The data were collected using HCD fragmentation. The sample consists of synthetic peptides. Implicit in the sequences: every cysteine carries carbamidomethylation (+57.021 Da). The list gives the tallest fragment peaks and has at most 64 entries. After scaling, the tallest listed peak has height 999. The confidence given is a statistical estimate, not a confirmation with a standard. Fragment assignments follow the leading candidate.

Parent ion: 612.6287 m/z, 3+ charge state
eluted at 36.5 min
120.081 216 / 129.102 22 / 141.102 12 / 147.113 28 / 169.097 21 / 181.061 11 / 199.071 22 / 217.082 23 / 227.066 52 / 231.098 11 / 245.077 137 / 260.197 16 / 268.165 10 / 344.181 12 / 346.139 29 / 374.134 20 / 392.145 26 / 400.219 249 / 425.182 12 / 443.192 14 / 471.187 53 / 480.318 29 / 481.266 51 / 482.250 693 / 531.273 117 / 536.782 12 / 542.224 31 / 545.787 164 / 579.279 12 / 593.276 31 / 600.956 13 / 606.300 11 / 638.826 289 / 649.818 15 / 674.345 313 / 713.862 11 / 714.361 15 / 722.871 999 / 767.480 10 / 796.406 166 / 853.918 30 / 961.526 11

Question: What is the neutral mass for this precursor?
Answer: In daltons, 1834.864, from (m/z − 1.00728) × 3.

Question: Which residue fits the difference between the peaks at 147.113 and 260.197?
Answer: Observed 113.084, residue mass 113.084, matched to leucine or isoleucine (L/I).

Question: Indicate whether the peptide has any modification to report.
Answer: No, none to report.

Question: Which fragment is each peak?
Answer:
mz,ion
147.113,y1 +K
260.197,y2 +I
961.526,y8
481.266,y8^2
545.787,y9^2 +E
638.826,y10^2 +W
674.345,y11^2 +A
722.871,y12^2 +P
482.250,y12^3
796.406,y13^2 +F
531.273,y13^3
853.918,y14^2 +D
245.077,b2 +ED
392.145,b3 +F
129.102,y1-H2O
536.782,y9-H2O^2
713.862,y12-H2O^2
714.361,y12-NH3^2
227.066,b2-H2O
374.134,b3-H2O
471.187,b4-H2O
542.224,b5-H2O
217.082,a2
141.102,int PA-CO
169.097,int PA
120.081,imm(F)

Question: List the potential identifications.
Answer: EDFPAWESCRQGLIK [99%]